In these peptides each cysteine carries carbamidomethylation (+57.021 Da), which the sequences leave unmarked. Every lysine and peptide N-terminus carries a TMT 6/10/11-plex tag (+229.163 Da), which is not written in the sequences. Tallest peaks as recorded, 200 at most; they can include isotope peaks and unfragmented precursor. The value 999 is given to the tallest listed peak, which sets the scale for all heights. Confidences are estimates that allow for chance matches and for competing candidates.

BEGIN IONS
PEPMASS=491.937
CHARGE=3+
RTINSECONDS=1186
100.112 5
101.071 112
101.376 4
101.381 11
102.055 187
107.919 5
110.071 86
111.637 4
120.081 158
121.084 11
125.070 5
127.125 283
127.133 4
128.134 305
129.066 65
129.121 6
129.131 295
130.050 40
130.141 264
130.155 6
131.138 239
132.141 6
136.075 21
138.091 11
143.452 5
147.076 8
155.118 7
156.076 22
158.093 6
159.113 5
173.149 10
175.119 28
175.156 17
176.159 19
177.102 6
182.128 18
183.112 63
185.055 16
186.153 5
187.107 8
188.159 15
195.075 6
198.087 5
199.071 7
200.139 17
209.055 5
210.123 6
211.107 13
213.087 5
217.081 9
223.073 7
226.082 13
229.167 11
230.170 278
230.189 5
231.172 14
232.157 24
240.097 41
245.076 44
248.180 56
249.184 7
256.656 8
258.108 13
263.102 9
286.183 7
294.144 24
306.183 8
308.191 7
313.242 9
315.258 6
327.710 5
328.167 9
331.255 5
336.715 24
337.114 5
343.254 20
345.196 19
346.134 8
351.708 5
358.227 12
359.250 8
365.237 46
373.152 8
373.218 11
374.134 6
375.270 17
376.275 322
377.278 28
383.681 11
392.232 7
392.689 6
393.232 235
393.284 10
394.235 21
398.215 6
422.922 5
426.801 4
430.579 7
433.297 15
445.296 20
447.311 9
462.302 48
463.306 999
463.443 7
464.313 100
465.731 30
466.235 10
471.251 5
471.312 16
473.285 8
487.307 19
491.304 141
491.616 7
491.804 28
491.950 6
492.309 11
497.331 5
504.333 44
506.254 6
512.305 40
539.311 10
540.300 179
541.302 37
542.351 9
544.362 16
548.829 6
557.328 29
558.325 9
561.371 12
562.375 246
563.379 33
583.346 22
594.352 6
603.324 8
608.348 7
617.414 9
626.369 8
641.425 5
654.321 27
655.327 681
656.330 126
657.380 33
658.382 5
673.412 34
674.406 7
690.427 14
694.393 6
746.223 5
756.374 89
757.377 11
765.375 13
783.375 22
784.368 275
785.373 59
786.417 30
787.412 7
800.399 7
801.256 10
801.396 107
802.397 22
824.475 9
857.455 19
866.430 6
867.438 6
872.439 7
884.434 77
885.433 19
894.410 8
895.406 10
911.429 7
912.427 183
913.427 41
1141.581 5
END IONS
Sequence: YFDEQVSK [very strong]
PTMs: only the fixed ones
Monoisotopic mass: 1472.7917 Da
Intensity explained: 78%
Bonds covered: 7 of 7
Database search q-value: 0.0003
Precursor neutral mass: 1472.789 Da
Matched peaks: 376.275 -> y1, 463.306 -> y2, 232.157 -> y2²⁺, 562.375 -> y3, 690.427 -> y4, 393.232 -> b1, 540.300 -> b2, 655.327 -> b3, 784.368 -> b4, 912.427 -> b5, 359.250 -> y1-NH3, 445.296 -> y2-H2O, 544.362 -> y3-H2O, 673.412 -> y4-NH3, 336.715 -> y4-H2O²⁺, 894.410 -> b5-H2O, 895.406 -> b5-NH3, 365.237 -> a1, 512.305 -> a2, 756.374 -> a4, 884.434 -> a5, 159.113 -> int VS-CO, 187.107 -> int VS, 217.081 -> int DE-CO, 240.097 -> int EQ-H2O, 245.076 -> int DE, 258.108 -> int EQ, 263.102 -> int FD, 101.071 -> Imm-Q, 102.055 -> Imm-E, 120.081 -> Imm-F, 136.075 -> Imm-Y, 230.170 -> intact tag, 127.125 -> tag reporter, 127.133 -> tag reporter, 128.134 -> tag reporter, 129.131 -> tag reporter, 130.141 -> tag reporter, 131.138 -> tag reporter, 121.084 -> Imm-F+i, 132.141 -> tag reporter+i, 231.172 -> intact tag+i, 377.278 -> y1+i, 394.235 -> b1+i, 464.313 -> y2+i, 541.302 -> b2+i, 563.379 -> y3+i, 656.330 -> b3+i, 757.377 -> a4+i, 785.373 -> b4+i, 885.433 -> a5+i, 913.427 -> b5+i

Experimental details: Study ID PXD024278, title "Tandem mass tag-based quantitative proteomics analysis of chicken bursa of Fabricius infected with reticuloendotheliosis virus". Sample: Gallus gallus. Bursa ground in liquid nitrogen, TCA/acetone precipitation, SDS lysis, trypsin digestion, TMT labelling and pooling, high-pH reversed-phase fractionation into 6 fractions; nanoLC (EASY-nLC 1000) Q Exactive Plus DDA. Sample details: strain: specific-pathogen-free chicken; material: bursa of Fabricius; fraction: 8. The peptides come from proteins digested with trypsin. Fragment spectra were generated by HCD and measured on Q Exactive Plus.